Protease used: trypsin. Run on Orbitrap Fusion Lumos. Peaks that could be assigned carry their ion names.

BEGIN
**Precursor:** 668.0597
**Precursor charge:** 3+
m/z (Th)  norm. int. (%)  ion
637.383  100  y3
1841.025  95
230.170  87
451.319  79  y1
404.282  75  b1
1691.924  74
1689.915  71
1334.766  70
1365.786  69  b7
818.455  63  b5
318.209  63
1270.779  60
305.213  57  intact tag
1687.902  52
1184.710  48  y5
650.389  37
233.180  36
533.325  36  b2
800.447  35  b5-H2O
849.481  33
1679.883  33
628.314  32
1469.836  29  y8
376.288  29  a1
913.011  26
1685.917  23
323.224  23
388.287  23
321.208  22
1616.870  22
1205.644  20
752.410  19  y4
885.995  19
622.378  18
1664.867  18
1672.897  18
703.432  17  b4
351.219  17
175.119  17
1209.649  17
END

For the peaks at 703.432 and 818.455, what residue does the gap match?
The match is aspartate (D): gap 115.023, residue mass 115.027.

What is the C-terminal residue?
K, that is, lysine.

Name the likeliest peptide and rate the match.
[TMTpro]-VEGLDK[TMTpro]DGEK[TMTpro] 99%

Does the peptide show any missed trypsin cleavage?
1: after K6.

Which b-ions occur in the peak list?
b1, b2, b4, b5 and b7.

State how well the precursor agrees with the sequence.
+0.4 ppm, based on a calculated m/z of 668.0594.

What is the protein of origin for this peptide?
Alpha-2-macroglobulin receptor-associated protein (Lrpap1, P55302), residues 101 to 110.